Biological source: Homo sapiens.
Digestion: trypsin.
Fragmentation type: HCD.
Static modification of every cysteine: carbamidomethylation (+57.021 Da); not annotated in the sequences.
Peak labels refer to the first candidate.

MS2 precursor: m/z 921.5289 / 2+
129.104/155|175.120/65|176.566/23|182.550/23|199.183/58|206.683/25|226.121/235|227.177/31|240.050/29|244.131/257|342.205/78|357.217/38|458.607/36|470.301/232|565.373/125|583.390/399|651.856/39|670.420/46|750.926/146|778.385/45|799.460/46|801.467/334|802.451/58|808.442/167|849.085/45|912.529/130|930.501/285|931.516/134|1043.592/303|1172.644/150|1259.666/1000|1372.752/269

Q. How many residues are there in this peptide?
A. Peptide length = 16 residues.

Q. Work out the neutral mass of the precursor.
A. 1841.043 Da = 2 × (m/z − 1.00728).

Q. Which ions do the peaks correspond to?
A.
1259.666  y_11
583.390  b_5
801.467  y_7
1043.592  y_9
930.501  y_8
1372.752  y_12
244.131  internal DK
470.301  b_4
808.442  y_14++
1172.644  y_10
750.926  y_13++
565.373  b_5-H2O
342.205  b_3
175.120  y_1
199.183  a_2
670.420  b_6
799.460  b_7
357.217  internal LDK
227.177  b_2

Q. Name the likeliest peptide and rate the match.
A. LLDKISELEGNLQTLR - 99%